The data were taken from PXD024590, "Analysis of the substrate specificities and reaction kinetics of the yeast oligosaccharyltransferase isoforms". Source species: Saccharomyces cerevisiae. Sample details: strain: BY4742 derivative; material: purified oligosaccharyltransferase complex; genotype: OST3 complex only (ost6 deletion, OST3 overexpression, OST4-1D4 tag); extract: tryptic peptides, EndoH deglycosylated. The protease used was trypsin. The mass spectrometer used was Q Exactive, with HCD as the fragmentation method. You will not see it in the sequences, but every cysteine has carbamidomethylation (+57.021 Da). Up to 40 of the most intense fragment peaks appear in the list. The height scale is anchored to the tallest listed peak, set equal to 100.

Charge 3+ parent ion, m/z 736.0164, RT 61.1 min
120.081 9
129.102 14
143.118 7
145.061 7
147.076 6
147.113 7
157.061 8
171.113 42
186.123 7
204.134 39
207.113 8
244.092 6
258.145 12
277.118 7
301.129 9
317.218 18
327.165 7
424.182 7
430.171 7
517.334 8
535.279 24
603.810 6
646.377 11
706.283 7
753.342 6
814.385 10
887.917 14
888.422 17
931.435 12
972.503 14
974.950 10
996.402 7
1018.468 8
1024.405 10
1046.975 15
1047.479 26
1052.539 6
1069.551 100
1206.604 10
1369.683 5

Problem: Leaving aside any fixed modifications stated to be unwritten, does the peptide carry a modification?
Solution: None to report.

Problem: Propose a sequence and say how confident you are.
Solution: IGSSSFEEYHPPNDESLLGK
How sure: 0.99

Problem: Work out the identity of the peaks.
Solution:
mz,ion
147.113,y1 +K
204.134,y2 +G
317.218,y3 +L
517.334,y5 +SL
646.377,y6 +E
972.503,y9 +PND
1069.551,y10 +P
535.279,y10^2
1206.604,y11 +H
603.810,y11^2
1369.683,y12 +Y
814.385,y14^2 +EE
887.917,y15^2 +F
931.435,y16^2 +S
974.950,y17^2 +S
1018.468,y18^2 +S
1046.975,y19^2 +G
171.113,b2 +IG
258.145,b3 +S
129.102,y1-18
186.123,y2-18
327.165,b4-18
143.118,a2
145.061,internal GS
277.118,internal FE
301.129,internal YH
424.182,internal PPND
430.171,internal EYH
120.081,imm(F)
888.422,y15^2+i
1047.479,y19^2+i

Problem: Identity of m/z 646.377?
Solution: The ion at m/z 646.377 is y6, corresponding to the last 6 residues (ESLLGK), charge 1+.